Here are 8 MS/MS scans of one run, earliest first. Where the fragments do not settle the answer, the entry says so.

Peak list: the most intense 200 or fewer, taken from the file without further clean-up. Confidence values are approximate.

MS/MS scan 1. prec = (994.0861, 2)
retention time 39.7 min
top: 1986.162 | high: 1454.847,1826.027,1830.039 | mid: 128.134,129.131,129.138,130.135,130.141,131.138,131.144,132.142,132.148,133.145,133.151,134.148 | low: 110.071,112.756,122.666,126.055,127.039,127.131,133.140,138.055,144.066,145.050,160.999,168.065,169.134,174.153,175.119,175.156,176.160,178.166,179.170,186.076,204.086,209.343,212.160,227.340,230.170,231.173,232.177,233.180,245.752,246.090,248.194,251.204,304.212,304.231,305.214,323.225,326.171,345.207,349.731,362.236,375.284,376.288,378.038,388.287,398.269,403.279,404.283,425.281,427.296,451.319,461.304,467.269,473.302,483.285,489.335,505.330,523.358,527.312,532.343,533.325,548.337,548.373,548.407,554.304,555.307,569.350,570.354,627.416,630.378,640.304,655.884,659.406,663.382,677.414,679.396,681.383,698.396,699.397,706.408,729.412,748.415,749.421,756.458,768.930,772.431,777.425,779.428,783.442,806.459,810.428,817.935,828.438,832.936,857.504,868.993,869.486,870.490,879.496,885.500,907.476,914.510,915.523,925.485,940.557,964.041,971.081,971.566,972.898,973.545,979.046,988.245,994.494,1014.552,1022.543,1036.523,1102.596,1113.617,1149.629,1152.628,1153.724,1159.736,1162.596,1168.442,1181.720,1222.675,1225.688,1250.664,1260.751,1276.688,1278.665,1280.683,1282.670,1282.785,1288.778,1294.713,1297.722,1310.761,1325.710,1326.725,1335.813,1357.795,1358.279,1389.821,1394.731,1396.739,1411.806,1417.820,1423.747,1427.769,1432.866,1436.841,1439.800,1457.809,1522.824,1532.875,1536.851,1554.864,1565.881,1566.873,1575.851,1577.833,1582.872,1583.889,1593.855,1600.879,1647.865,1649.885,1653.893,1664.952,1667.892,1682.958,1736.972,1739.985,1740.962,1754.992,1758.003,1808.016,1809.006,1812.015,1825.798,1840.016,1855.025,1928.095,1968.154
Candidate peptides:
1) (tmtpro)-VEPPK(tmtpro)EEPK(tmtpro), carrying a sodium ion in place of a proton (+21.982 Da) at an undetermined site	very likely
Neutral mass: 1986.158 Da
Peaks accounted for: tag reporter at 127.131, tag reporter at 128.134, tag reporter at 129.131, tag reporter at 129.138, tag reporter at 130.135, tag reporter at 130.141, tag reporter at 131.138, tag reporter at 131.144, tag reporter at 132.142, tag reporter at 132.148, tag reporter at 133.140, tag reporter at 133.145, tag reporter at 133.151, tag reporter at 134.148, tag ion at 305.214, a1 at 376.288, b1 at 404.283, y1 at 451.319, a2 at 505.330, b2 at 533.325, y2 at 548.373, b3 at 630.378, y6²⁺ at 679.396, y3-H2O at 681.383, y3 at 699.397, b8²⁺ at 768.930, y8-H2O²⁺ at 783.442, y4-H2O at 810.428, y4 at 828.438, b5 at 1159.736, y5 at 1260.751, b6 at 1288.778, y6 at 1357.795, a7 at 1411.806, y7-H2O at 1436.841, b7 at 1439.800, y7 at 1454.847, b8 at 1536.851, y8-H2O at 1565.881, y8-H2O+i at 1566.873, y8 at 1583.889

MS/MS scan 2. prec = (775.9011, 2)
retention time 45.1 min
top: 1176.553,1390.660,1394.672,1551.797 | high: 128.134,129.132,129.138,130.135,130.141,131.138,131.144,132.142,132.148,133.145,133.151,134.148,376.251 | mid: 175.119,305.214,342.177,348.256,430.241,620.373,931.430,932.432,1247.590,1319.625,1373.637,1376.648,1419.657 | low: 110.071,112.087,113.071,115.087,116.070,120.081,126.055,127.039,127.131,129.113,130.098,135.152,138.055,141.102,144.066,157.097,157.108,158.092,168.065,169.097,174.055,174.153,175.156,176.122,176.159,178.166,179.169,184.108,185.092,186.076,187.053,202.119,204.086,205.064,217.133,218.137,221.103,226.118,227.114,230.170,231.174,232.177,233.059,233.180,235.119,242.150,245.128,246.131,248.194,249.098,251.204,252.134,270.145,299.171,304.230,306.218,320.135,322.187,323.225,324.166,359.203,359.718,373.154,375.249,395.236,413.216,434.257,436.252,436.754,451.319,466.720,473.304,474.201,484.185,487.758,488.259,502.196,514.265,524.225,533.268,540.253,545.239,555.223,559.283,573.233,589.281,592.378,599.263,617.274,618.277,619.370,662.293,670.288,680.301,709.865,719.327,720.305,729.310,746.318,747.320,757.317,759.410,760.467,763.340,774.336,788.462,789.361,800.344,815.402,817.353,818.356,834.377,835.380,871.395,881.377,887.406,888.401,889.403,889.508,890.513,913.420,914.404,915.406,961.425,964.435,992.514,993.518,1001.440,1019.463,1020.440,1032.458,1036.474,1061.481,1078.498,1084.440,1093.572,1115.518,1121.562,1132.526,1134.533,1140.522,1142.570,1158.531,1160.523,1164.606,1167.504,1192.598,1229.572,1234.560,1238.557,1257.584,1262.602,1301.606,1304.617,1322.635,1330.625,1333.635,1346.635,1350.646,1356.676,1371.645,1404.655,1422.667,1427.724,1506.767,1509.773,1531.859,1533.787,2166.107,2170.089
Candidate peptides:
1) (tmtpro)-APFPATCEAPSR	near certain
Monoisotopic mass: 1549.7884 Da | Precursor mass error: -0.5 ppm | Neutral mass: 1549.788 Da
Peaks accounted for: imm. R-NH3 at 112.087, imm. F at 120.081, tag reporter at 127.131, tag reporter at 128.134, imm. R at 129.113, tag reporter at 129.132, tag reporter at 129.138, tag reporter at 130.135, tag reporter at 130.141, tag reporter at 131.138, tag reporter at 131.144, tag reporter at 132.142, tag reporter at 132.148, tag reporter at 133.145, tag reporter at 133.151, tag reporter at 134.148, tag reporter at 135.152, y1-H2O at 157.108, y1-NH3 at 158.092, y1 at 175.119, y1+i at 176.122, int. PAT-H2O at 252.134, int. PAT at 270.145, tag ion at 305.214, tag ion+i at 306.218, y3-NH3 at 342.177, a1 at 348.256, y3 at 359.203, int. PATC at 373.154, b1 at 376.251, y4-NH3 at 413.216, y4 at 430.241, b2 at 473.304, int. PATCE at 502.196, int. PFPAT at 514.265, y5 at 559.283, int. PATCEA at 573.233, a3 at 592.378, int. PFPATC at 617.274, b3 at 620.373, y6 at 662.293, y7-NH3 at 746.318, a5 at 760.467, y7 at 763.340, b5 at 788.462, y8-NH3 at 817.353, y8 at 834.377, b6 at 889.508, b6+i at 890.513, y9-H2O at 913.420, y9-NH3 at 914.404, y9 at 931.430, b7 at 992.514, y10-NH3 at 1061.481, y10 at 1078.498, a8 at 1093.572, b8 at 1121.562, y11-NH3 at 1158.531, a9 at 1164.606, b9 at 1192.598

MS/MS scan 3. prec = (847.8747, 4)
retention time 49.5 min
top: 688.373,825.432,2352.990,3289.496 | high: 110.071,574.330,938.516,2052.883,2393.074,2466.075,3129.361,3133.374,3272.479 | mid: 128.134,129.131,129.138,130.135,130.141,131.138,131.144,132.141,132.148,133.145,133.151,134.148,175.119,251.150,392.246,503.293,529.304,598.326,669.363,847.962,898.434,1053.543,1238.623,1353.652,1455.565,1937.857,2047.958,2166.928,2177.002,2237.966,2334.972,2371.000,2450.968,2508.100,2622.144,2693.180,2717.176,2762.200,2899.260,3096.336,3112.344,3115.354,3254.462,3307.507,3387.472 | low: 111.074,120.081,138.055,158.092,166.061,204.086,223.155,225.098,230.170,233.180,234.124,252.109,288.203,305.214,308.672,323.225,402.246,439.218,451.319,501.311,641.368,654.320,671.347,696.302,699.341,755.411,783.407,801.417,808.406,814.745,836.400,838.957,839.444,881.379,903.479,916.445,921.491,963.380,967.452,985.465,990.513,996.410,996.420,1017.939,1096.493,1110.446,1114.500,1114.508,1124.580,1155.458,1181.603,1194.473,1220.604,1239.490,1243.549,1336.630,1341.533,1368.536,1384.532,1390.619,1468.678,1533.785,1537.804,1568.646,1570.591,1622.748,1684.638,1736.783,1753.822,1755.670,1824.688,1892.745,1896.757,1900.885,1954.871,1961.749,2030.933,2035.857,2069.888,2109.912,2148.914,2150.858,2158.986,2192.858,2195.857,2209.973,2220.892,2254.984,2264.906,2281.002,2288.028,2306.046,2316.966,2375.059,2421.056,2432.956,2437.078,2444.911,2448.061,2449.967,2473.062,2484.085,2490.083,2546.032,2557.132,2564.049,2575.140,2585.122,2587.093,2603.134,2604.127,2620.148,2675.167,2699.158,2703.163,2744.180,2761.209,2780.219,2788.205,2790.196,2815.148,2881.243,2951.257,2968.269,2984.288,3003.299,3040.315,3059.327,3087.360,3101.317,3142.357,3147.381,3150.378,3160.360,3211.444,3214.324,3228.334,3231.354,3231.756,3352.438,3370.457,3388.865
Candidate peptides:
1) (tmtpro)-SHS(ph)ANDSEEFFREDDGGADLHNATNLR	near certain
Monoisotopic mass: 3387.4714 Da | Precursor mass error: -0.5 ppm | Neutral mass: 3387.470 Da
Peaks accounted for: imm. H at 110.071, imm. H+i at 111.074, imm. F at 120.081, tag reporter at 128.134, tag reporter at 129.131, tag reporter at 129.138, tag reporter at 130.135, tag reporter at 130.141, tag reporter at 131.138, tag reporter at 131.144, tag reporter at 132.141, tag reporter at 132.148, tag reporter at 133.145, tag reporter at 133.151, tag reporter at 134.148, y1-NH3 at 158.092, y1 at 175.119, int. LH-CO at 223.155, int. LH at 251.150, int. HN at 252.109, y2 at 288.203, tag ion at 305.214, b1 at 392.246, y3 at 402.246, a2 at 501.311, y4 at 503.293, b2 at 529.304, y5 at 574.330, b3-H3PO4 at 598.326, b4-H3PO4 at 669.363, y6-NH3 at 671.347, y6 at 688.373, b3 at 696.302, b5-H3PO4 at 783.407, y7-NH3 at 808.406, y7 at 825.432, b5 at 881.379, b6-H3PO4 at 898.434, y8-NH3 at 921.491, y8 at 938.516, b7-H3PO4 at 985.465, b6 at 996.410, b24³⁺ at 996.420, y9 at 1053.543, b8-H3PO4 at 1114.508, y10 at 1124.580, y11 at 1181.603, b8-H2O at 1194.473, y12-H2O at 1220.604, y12 at 1238.623, b9-H3PO4 at 1243.549, y13-NH3 at 1336.630, b9 at 1341.533, y13 at 1353.652, b10-H3PO4 at 1390.619, y14 at 1468.678, y16-NH3 at 1736.783, y16 at 1753.822, y17 at 1900.885, b14-H3PO4 at 1937.857, y18-NH3 at 2030.933, y18 at 2047.958, b15-H3PO4 at 2052.883, b16-H3PO4 at 2109.912, b15 at 2150.858, y19-H2O at 2158.986, b17-H3PO4 at 2166.928, y19 at 2177.002, b18-H3PO4 at 2237.966, b17 at 2264.906, y20-H2O at 2288.028, y20 at 2306.046, b19-H3PO4 at 2352.990, y21-H2O at 2375.059, y21 at 2393.074, b19-H2O at 2432.956, b19 at 2450.968, b20-H3PO4 at 2466.075, y22-H2O at 2490.083, y22 at 2508.100, b20-H2O at 2546.032, b20 at 2564.049, b21-H3PO4 at 2603.134, b21-H3PO4+i at 2604.127, y23 at 2622.144, y24-H2O at 2675.167, y24 at 2693.180, b22-H3PO4 at 2717.176, y25-H3PO4 at 2762.200, b23-H3PO4 at 2788.205, b22 at 2815.148, y26-H3PO4 at 2899.260, b25-H3PO4 at 3003.299

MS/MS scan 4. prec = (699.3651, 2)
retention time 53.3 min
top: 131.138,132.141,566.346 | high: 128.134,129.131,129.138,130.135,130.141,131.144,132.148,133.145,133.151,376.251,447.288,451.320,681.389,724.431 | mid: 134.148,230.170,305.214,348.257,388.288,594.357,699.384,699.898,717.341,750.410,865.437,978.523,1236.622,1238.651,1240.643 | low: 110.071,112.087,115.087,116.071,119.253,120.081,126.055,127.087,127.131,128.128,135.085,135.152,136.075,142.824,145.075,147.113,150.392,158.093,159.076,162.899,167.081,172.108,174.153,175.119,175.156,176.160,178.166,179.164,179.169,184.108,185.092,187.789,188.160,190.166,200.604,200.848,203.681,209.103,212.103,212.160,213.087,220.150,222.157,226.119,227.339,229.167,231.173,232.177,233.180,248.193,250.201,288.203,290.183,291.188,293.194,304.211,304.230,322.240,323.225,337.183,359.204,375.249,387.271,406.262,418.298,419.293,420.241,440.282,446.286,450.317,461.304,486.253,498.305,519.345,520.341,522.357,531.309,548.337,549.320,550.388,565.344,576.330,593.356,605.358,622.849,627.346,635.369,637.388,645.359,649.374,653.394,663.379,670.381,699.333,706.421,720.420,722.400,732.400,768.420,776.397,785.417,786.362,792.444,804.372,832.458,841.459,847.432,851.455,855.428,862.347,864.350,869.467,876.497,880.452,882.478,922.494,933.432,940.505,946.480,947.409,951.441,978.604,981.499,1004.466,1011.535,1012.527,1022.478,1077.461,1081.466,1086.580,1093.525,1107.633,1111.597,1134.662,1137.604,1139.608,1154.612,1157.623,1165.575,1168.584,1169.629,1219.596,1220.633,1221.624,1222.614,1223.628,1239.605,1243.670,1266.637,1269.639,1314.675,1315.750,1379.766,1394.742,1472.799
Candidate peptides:
1) (tmtpro)-AAFSC(triox)DK(tmtpro)	very likely
Monoisotopic mass: 1396.7154 Da | Precursor mass error: +0.2 ppm | Neutral mass: 1396.716 Da
Peaks accounted for: imm. F at 120.081, tag reporter at 127.131, tag reporter at 128.128, tag reporter at 128.134, tag reporter at 129.131, tag reporter at 129.138, tag reporter at 130.135, tag reporter at 130.141, tag reporter at 131.138, tag reporter at 131.144, tag reporter at 132.141, tag reporter at 132.148, tag reporter at 133.145, tag reporter at 133.151, tag reporter at 134.148, tag reporter at 135.152, tag ion at 305.214, a1 at 348.257, b1 at 376.251, a2 at 419.293, b2 at 447.288, y1 at 451.320, y2-H2O at 548.337, y2-NH3 at 549.320, y2 at 566.346, b3 at 594.357, a4 at 653.394, b4-H2O at 663.379, b4 at 681.389, y3-H2O at 699.333, y3 at 717.341, y4-H2O at 786.362, y4 at 804.372, y5-H2O at 933.432, b6 at 947.409, y5 at 951.441, y6-H2O at 1004.466, y6 at 1022.478

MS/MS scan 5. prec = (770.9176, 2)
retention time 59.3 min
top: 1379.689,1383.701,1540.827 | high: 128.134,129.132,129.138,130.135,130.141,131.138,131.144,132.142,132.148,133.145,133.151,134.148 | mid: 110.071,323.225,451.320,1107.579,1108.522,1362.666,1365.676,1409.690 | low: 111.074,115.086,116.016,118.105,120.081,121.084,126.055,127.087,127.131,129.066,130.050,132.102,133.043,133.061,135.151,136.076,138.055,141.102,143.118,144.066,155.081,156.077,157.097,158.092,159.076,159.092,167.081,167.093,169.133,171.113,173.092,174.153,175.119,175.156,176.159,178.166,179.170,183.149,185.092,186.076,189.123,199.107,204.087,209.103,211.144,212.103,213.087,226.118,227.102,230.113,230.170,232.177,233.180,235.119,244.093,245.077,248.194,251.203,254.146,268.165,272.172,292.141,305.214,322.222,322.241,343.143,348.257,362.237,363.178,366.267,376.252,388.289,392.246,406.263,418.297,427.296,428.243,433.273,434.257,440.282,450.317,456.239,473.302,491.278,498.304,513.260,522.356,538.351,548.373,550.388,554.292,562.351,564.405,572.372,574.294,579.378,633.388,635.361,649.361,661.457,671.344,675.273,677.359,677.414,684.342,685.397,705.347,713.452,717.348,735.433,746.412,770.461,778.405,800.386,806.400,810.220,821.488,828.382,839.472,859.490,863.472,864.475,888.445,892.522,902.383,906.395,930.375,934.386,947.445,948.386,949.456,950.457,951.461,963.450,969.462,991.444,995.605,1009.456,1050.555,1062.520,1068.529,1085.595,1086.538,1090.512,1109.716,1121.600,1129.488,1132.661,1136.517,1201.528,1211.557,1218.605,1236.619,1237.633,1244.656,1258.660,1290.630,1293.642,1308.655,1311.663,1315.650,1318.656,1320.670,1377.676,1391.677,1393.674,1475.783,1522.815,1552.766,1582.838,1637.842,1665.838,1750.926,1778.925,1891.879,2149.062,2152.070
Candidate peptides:
1) (tmtpro)-EGWEYVK(tmtpro) with a sodium ion in place of a proton (+21.982 Da); the site is not settled	long shot
Neutral mass: 1539.821 Da
Peaks accounted for: tag reporter at 127.131, tag reporter at 128.134, tag reporter at 129.132, tag reporter at 129.138, tag reporter at 130.135, tag reporter at 130.141, tag reporter at 131.138, tag reporter at 131.144, tag reporter at 132.142, tag reporter at 132.148, tag reporter at 133.145, tag reporter at 133.151, tag reporter at 134.148, tag reporter at 135.151, imm. Y at 136.076, imm. W at 159.092, tag ion at 305.214, a1 at 406.263, b1 at 434.257, y1 at 451.320, b2 at 491.278, y2 at 550.388, y6²⁺ at 554.292, a3 at 649.361, b3 at 677.359, y3 at 713.452, a4 at 800.386, b4 at 828.382, y4 at 864.475, a5 at 963.450, b5 at 991.444, y5 at 1050.555, a6 at 1062.520, b6 at 1090.512, y6 at 1107.579, precursor at 1540.827

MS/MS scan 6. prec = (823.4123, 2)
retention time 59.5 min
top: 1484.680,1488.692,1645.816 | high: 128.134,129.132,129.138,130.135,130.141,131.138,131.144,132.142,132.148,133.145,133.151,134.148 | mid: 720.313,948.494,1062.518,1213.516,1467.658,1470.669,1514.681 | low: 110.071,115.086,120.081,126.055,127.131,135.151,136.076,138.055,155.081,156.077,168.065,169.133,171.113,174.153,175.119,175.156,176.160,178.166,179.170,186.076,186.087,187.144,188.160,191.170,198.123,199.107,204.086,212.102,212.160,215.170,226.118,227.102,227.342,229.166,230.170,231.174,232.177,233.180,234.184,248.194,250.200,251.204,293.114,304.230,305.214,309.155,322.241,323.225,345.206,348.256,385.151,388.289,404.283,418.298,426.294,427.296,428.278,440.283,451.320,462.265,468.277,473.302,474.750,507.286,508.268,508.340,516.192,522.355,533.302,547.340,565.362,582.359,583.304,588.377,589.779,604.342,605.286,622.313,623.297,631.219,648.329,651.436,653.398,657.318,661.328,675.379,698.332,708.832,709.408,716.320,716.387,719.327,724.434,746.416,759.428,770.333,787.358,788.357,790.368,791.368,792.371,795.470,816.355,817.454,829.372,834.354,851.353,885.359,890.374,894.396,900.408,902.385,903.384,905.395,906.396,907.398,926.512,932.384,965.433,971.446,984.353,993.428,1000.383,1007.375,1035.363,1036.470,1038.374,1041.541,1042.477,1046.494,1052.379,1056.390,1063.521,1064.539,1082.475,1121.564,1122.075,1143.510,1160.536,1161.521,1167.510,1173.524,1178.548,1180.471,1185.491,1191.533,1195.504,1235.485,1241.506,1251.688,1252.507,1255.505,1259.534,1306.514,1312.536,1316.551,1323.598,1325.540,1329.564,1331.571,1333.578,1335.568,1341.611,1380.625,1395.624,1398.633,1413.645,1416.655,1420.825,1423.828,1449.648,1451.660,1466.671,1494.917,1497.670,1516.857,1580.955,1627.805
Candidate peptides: no peptide assigned
Neutral mass: 1644.810 Da

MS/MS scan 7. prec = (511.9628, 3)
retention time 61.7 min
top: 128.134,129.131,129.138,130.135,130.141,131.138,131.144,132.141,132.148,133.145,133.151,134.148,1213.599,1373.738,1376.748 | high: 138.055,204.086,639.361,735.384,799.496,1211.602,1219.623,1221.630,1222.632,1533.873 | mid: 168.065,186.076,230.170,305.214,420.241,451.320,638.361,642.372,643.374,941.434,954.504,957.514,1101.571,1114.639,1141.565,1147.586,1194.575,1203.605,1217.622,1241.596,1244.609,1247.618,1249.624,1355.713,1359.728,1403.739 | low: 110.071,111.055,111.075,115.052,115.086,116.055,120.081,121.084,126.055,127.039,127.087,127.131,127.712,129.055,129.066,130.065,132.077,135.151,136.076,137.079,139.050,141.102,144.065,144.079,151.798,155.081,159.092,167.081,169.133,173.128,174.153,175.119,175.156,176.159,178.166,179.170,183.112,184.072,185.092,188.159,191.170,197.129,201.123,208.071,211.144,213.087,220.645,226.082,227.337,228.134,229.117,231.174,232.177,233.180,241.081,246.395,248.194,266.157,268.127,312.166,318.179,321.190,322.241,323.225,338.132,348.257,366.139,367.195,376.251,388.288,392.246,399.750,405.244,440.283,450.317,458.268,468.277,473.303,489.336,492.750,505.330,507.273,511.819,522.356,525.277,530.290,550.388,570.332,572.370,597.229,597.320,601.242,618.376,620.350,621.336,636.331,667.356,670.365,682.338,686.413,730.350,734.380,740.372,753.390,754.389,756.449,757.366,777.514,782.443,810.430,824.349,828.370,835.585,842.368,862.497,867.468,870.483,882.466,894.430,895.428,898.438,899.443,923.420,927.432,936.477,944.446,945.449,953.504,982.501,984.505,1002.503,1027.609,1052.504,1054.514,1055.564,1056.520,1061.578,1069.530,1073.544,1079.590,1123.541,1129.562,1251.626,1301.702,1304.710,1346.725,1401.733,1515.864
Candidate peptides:
1) (tmtpro)-DSLDINVK(tmtpro), carrying a sodium ion in place of a proton (+21.982 Da) at an undetermined site	toss-up
Neutral mass: 1532.867 Da
Peaks accounted for: tag reporter at 127.131, tag reporter at 128.134, tag reporter at 129.131, tag reporter at 129.138, tag reporter at 130.135, tag reporter at 130.141, tag reporter at 131.138, tag reporter at 131.144, tag reporter at 132.141, tag reporter at 132.148, tag reporter at 133.145, tag reporter at 133.151, tag reporter at 134.148, tag reporter at 135.151, tag ion at 305.214, a1 at 392.246, b1 at 420.241, y1 at 451.320, b2 at 507.273, y2 at 550.388, b4 at 757.366, y4 at 777.514, y6 at 1027.609, y7 at 1114.639, precursor at 1533.873

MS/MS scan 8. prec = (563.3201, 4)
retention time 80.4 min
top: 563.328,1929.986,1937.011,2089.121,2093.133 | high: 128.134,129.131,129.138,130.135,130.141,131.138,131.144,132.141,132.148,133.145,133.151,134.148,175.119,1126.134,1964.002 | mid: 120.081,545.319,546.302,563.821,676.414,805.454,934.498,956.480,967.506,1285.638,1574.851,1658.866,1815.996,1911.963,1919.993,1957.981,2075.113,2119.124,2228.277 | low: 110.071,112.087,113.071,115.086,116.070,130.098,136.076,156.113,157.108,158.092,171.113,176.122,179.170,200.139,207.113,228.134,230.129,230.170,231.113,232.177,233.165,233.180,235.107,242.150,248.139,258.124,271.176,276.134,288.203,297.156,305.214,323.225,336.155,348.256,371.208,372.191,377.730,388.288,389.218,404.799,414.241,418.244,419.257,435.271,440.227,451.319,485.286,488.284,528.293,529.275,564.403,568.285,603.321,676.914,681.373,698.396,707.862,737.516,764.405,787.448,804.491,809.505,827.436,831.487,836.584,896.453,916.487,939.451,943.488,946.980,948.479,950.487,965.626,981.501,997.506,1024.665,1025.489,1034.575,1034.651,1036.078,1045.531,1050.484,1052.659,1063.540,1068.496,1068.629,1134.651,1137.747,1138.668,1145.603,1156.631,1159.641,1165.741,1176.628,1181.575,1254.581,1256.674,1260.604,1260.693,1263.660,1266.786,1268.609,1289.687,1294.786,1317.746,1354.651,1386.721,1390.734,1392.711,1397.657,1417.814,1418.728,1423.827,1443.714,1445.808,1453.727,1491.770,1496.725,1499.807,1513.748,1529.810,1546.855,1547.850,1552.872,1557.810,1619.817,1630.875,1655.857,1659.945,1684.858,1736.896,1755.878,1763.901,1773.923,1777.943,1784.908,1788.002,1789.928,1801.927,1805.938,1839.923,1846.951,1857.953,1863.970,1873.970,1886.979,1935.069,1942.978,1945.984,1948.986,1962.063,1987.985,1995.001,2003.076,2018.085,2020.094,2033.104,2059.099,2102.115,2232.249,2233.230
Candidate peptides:
1) (tmtpro)-K(tmtpro)VESLEEEIQFLR with a sodium ion in place of a proton (+21.982 Da) (unlocalised)	very likely
Neutral mass: 2249.251 Da
Peaks accounted for: imm. R-NH3 at 112.087, imm. F at 120.081, tag reporter at 128.134, tag reporter at 129.131, tag reporter at 129.138, tag reporter at 130.135, tag reporter at 130.141, tag reporter at 131.138, tag reporter at 131.144, tag reporter at 132.141, tag reporter at 132.148, tag reporter at 133.145, tag reporter at 133.151, tag reporter at 134.148, y1-H2O at 157.108, y1-NH3 at 158.092, y1 at 175.119, y1+i at 176.122, y2-NH3 at 271.176, y2 at 288.203, tag ion at 305.214, y3-NH3 at 418.244, y3 at 435.271, y4-H2O at 545.319, y4-NH3 at 546.302, y5 at 676.414, b1 at 737.516, y6-H2O at 787.448, y6 at 805.454, b2 at 836.584, y7-NH3 at 939.451, y7 at 956.480, b3 at 965.626, a4 at 1024.665, b4-H2O at 1034.651, b4 at 1052.659, y8-NH3 at 1068.496, a5 at 1137.747, b5 at 1165.741, y9-NH3 at 1181.575, a6 at 1266.786, y10-NH3 at 1268.609, y10 at 1285.638, b6 at 1294.786, y11-NH3 at 1397.657, a7 at 1417.814, b7 at 1445.808, y12-NH3 at 1496.725, y12 at 1513.748, a8 at 1546.855, a8+i at 1547.850, b8 at 1574.851, a10 at 1788.002, b10 at 1815.996

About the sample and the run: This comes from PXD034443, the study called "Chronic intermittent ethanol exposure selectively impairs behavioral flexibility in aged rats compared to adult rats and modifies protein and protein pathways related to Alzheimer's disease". Sampled organism(s): Rattus norvegicus. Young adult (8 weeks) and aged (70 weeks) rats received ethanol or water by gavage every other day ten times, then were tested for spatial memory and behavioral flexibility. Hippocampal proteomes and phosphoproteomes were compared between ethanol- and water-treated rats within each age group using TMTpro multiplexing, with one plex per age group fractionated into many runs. The sample: material: hippocampus; time: aged (70 weeks old at start); tmt mix: ethanol gavage and water gavage rats; fraction: 24. The enzyme used for digestion was trypsin. Which instrument? Q Exactive HF.